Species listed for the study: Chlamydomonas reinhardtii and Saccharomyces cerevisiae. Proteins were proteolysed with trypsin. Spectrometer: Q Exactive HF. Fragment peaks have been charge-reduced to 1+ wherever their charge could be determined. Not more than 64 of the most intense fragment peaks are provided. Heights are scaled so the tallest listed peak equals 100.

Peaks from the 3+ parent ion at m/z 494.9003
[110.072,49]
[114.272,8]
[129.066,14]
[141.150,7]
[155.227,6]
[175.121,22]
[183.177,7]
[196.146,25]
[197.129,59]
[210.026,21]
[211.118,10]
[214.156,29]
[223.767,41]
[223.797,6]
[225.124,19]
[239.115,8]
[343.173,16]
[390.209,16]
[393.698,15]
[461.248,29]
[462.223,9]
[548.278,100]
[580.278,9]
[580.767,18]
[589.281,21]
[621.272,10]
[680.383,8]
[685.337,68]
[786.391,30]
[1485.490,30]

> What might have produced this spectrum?
QLGM(+15.99)NHTHSAQSR [high, 99%]

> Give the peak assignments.
110.072 imm. H | 175.121 y1 | 211.118 internal-HT-28 | 214.156 a2 | 225.124 b2-17 | 239.115 internal-HT | 343.173 y6^2 | 390.209 y3 | 393.698 y7^2 | 461.248 y4 | 462.223 y8^2 | 548.278 y5 | 589.281 y11-64^2 | 621.272 y11^2 | 685.337 y6 | 786.391 y7

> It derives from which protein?
Clustered mitochondria protein 1 (CLU1, Q03690, Saccharomyces cerevisiae), residues 1181 to 1193.

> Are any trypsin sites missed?
No missed sites.

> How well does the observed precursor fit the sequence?
The mass error is -0.2 ppm, as the calculated m/z is 494.9004.